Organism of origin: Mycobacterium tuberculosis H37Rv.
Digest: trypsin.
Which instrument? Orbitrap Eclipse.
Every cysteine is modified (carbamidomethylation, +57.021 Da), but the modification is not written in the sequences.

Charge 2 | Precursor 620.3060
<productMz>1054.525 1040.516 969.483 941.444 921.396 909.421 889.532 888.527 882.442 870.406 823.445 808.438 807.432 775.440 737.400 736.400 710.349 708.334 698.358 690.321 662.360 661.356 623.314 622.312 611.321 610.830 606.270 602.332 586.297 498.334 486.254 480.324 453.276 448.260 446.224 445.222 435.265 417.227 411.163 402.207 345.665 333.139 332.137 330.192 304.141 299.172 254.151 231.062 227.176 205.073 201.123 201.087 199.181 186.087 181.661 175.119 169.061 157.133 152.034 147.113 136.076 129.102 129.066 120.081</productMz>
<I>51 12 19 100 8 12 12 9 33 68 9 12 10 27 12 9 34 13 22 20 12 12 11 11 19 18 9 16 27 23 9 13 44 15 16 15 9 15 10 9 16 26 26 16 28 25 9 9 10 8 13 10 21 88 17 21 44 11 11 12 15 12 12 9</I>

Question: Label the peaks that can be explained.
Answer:
- 129.102: y1-H2O
- 136.076: immonium Y
- 147.113: y1
- 169.061: b2-NH3
- 186.087: b2
- 299.172: b3
- 448.260: y4
- 611.321: y5
- 698.358: y6
- 870.406: y8
- 941.444: y9
- 1054.525: y10

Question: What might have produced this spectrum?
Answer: GQIAGDSYGMLK [firm, 99%]
Another precursor seems to contribute: HASDPVTIASPAQPGEAGR, charge 3, m/z 620.98; its peaks: y1 175.119, b4 411.163, y6 586.297, b7 708.334, y9 882.442, y10 969.483, y11 1040.516